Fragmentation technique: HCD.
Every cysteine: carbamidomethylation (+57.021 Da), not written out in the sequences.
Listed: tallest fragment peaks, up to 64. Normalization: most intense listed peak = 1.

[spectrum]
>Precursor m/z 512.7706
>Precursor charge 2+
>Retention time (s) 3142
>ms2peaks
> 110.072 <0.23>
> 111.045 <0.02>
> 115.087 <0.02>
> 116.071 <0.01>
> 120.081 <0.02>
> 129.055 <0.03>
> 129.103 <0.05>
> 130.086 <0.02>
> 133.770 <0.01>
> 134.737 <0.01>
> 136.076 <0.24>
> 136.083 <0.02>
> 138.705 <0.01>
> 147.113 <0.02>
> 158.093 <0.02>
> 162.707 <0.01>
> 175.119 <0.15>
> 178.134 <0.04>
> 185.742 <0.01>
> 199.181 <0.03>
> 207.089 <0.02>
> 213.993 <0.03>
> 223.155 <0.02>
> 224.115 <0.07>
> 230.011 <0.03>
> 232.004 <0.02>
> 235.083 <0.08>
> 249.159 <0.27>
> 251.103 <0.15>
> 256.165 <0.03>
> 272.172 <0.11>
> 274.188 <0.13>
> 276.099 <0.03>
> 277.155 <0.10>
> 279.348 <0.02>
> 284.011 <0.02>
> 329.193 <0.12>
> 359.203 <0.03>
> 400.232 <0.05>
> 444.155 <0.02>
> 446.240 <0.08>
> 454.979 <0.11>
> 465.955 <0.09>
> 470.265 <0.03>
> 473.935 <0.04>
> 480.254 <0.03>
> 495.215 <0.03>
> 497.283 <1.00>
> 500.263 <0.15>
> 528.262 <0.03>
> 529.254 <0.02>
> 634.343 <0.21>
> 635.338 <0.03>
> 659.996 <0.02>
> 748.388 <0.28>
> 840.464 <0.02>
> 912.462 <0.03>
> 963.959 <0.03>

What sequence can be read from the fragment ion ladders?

At charge 2+, a precursor m/z of 512.7706 gives a neutral mass of 1023.527 Da.

y-ion series, C-terminus onward, starting at 19.018 (water plus a proton):
y1 175.119: +156.101 = R
y2 272.172: +97.053 = P
y3 329.193: +57.021 = G
y4 400.232: +71.039 = A
y5 497.283: +97.051 = P
y6 634.343: +137.060 = H
y7 748.388: +114.045 = N
Beyond the last y ion, up to the whole peptide (MH+): 276.15 = possibly L/I + Y (order not shown)

From a start of one proton (1.007), the b ions read from the N-terminal end:
b2 277.155: +276.148 = possibly L/I + Y (order not shown)
b4 528.262: +251.107 = possibly H + N (order not shown)

What the steps support is <276.148>NHPAGPR; they leave the rest open.

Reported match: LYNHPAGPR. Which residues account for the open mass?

The gap of 276.148 is LY, calculated 276.147.
Whole peptide: calculated 1023.525 Da, measured 1023.527.

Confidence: secure, 99%
Peak identities: 110.07 (imm H), 136.08 (imm Y), 158.09 (y(1)-NH3), 175.12 (y(1)), 249.16 (a(2)), 272.17 (y(2)), 277.16 (b(2)), 329.19 (y(3)), 400.23 (y(4)), 480.25 (y(5)-NH3), 497.28 (y(5)), 500.26 (a(4)), 528.26 (b(4)), 634.34 (y(6)), 748.39 (y(7))